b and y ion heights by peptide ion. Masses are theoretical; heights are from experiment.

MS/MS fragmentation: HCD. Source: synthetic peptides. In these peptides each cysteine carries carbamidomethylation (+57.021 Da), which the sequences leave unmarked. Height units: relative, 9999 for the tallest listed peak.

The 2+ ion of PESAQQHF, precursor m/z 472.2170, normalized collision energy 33
166.0863:700[y1] 227.1026:6498[b2] 303.1452:9999[y2] 314.1347:1999[b3] 385.1718:500[b4] 389.6776:700[b7^2+]
431.2037:1300[y3] 513.2303:1000[b5] 559.2623:700[y4] 630.2994:1700[y5] 641.2889:1600[b6] 717.3315:8598[y6]
846.3741:5097[y7]

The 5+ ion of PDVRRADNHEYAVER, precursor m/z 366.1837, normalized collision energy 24
175.1190:1999[y1] 202.1186:400[y3^2+] 213.0870:1100[b2] 237.6372:100[y4^2+] 270.8121:400[b7^3+] 304.1616:8398[y2]
319.1689:200[y5^2+] 354.5127:2500[b9^3+] 397.5269:9999[b10^3+] 403.2299:6298[y3] 405.7145:800[b7^2+] 451.8813:5698[b11^3+]
452.2196:3401[y7^2+] 462.7359:2500[b8^2+] 474.2671:4299[y4] 475.5604:3300[b12^3+] 531.2654:5400[b9^2+] 595.7867:6401[b10^2+]
637.3304:900[y5] 677.3184:1400[b11^2+] 712.8369:200[b12^2+] 766.3730:100[y6]

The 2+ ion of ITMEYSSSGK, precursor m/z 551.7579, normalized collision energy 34
147.1128:840[y1] 204.1343:803[y2] 215.1390:3479[b2] 291.1663:1911[y3] 378.1983:2253[y4] 465.2303:3454[y5]
475.2221:166[b4] 495.2159:111[y9^2+] 628.2937:5561[y6] 757.3363:5624[y7] 888.3768:9999[y8] 956.4030:109[b9]
989.4244:6933[y9]

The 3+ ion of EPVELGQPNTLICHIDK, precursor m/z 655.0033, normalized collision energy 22
147.1128:217[y1] 262.1397:217[y2] 393.2024:217[y6^2+] 449.7444:109[y7^2+] 500.2682:217[y8^2+] 568.2977:217[b5]
605.8161:5654[y10^2+] 669.8453:543[y11^2+] 672.3134:543[y5] 698.3561:9999[y12^2+] 753.3777:435[b7] 754.8981:3913[y13^2+]
785.3975:652[y6] 819.4194:1848[y14^2+] 851.4351:217[b15^2+] 868.9536:870[y15^2+] 898.4815:326[y7] 999.5292:217[y8]
1210.6249:543[y10]

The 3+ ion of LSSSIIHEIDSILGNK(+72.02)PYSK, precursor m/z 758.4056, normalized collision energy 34
147.1128:840[y1] 199.1077:137[y3^2+] 201.1234:1593[b2] 234.1448:2051[y2] 288.1554:373[b3] 375.1874:259[b4]
397.2082:669[y3] 404.7136:267[y6^2+] 488.2715:301[b5] 489.7664:428[y8^2+] 490.7742:195[b9^2+] 494.2609:9999[y4]
548.2877:246[b10^2+] 591.8037:342[b11^2+] 601.3555:137[b6] 694.3770:1601[y5] 738.4145:898[b7] 790.4199:342[b15^2+]
808.4199:1889[y6] 836.9307:274[y14^2+] 865.4414:8954[y7] 867.4570:3061[b8] 890.4780:258[b16^2+] 978.5255:4541[y8]
980.5411:1776[b9] 1037.0468:195[y18^2+] 1080.5627:108[y19^2+] 1091.6095:239[y9] 1095.5681:1600[b10] 1178.6416:480[y10]
1182.6001:3488[b11] 1293.6685:470[y11] 1295.6842:1136[b12] 1406.7526:205[y12] 1408.7682:235[b13] 1465.7897:99[b14]
1535.7952:345[y13] 1579.8326:247[b15] 1672.8541:188[y14]

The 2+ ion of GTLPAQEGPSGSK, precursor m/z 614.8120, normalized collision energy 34
147.1128:9999[y1] 159.0764:1137[b2] 234.1448:1230[y2] 291.1663:468[y3] 475.2511:602[y5] 479.2354:6518[y10^2+]
532.2725:2529[y6] 535.7775:565[y11^2+] 661.3151:1267[y7] 789.3737:1871[y8] 860.4108:3945[y9] 957.4636:7367[y10]

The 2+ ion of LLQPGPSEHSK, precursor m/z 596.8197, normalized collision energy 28
227.1754:1700[b2] 234.1448:200[y2] 355.2340:1899[b3] 371.2037:200[y3] 419.7063:800[y8^2+] 483.7356:600[y9^2+]
587.2784:100[y5] 684.3311:400[y6] 741.3526:600[y7] 838.4053:9999[y8]

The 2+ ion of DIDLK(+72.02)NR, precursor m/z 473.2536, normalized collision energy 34
175.1190:736[y1] 229.1183:1532[b2] 289.1619:933[y2] 329.1763:112[b5^2+] 344.1452:934[b3] 489.2780:2337[y3]
602.3621:3249[y4] 717.3890:9999[y5]

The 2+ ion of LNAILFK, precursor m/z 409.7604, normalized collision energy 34
147.1128:5097[y1] 228.1343:3235[b2] 294.1812:9999[y2] 299.1714:7338[b3] 407.2653:6332[y3] 412.2554:1629[b4]
520.3494:1659[y4] 591.3865:2627[y5] 705.4294:3047[y6]

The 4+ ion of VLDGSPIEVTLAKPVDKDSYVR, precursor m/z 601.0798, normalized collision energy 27
213.1598:2444[b2] 328.1867:444[b3] 384.2060:111[y6^2+] 472.2402:111[b5] 497.9437:222[y13^3+] 524.2827:333[y4]
539.7800:666[y9^2+] 603.8275:444[y10^2+] 639.3461:1000[y11^2+] 644.0263:9999[y17^3+] 673.0370:1333[y18^3+] 692.0441:1000[y19^3+]
695.8881:778[y12^2+] 730.3865:3554[y20^3+] 746.4119:1999[y13^2+] 767.4046:222[y6] 768.0812:889[y21^3+] 795.9461:1444[y14^2+]
811.4196:111[b8] 860.4674:2221[y15^2+] 917.0095:666[y16^2+] 965.5358:3332[y17^2+] 1009.0519:222[y18^2+] 1037.5626:333[y19^2+]
1078.5527:555[y9] 1095.0760:222[y20^2+]

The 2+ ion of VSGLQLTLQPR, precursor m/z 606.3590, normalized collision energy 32
175.1190:600[y1] 187.1077:3100[b2] 244.1292:3501[b3] 272.1717:5200[y2] 307.6847:100[y5^2+] 357.2133:1200[b4]
400.2303:2700[y3] 428.2560:300[y7^2+] 484.7980:100[y8^2+] 485.2718:700[b5] 513.3143:3601[y4] 598.3559:300[b6]
614.3621:9799[y5] 699.4036:100[b7] 727.4461:9999[y6] 855.5047:8398[y7] 968.5887:500[y8] 1025.6102:2400[y9]
1112.6422:1400[y10]